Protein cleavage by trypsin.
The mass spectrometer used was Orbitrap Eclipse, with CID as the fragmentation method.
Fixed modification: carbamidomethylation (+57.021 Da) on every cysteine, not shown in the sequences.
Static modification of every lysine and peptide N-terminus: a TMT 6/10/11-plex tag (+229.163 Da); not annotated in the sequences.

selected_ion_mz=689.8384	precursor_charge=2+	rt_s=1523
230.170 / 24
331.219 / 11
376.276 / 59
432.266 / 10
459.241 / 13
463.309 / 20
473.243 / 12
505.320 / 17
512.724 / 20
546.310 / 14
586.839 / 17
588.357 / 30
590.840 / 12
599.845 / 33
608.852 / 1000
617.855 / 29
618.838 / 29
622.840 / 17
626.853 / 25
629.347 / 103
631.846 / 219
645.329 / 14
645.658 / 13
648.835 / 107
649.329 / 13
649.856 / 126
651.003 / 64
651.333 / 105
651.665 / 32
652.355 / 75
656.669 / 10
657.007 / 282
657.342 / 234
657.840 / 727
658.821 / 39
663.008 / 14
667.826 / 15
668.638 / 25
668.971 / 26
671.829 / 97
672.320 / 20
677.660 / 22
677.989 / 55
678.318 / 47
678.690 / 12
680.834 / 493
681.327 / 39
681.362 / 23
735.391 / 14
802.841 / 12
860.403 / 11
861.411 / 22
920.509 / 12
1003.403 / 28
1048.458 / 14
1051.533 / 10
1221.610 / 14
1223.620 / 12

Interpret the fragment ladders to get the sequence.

The 2+ precursor at m/z 689.8384 corresponds to a neutral mass of 1377.662 Da.

The y ions, taken from the C-terminus, build up from water plus a proton (19.018):
y1 376.276: +357.258 = K(+229.16)
y2 505.320: +129.044 = E
y3 652.355: +147.035 = M(+15.99)
y 1048.458: +396.103 = unidentified residues
Step from the last y ion to MH+: 330.21 = T with the terminal +229.16

b series, read from the N-terminus, beginning at a proton (1.007):
b1 331.219: +330.212 = T with the terminal +229.16
b2 432.266: +101.047 = T
b3 546.310: +114.044 = N
b 1003.403: +457.093 = unidentified residues
Going from the last b ion to the whole peptide (MH+ minus water): 357.26 = K(+229.16)

Joining the ladders at b 546.310 and y 652.355: 181.01 = T(+79.97)

The peptide that matches is TTNT[Phospho]M[Oxidation]EK, with a calculated mass of 1377.662 Da.

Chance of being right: 99%
Peaks accounted for:
mz,ion
230.170,cleaved tag
331.219,b1
376.276,y1
432.266,b2
505.320,y2
546.310,b3
588.357,y3-CH4SO
629.347,b4-H3PO4
652.355,y3
657.840,precursor-CH4SO²⁺
680.834,precursor-H2O²⁺
681.327,precursor-NH3²⁺
735.391,y4-H3PO4
1003.403,b6
1048.458,y6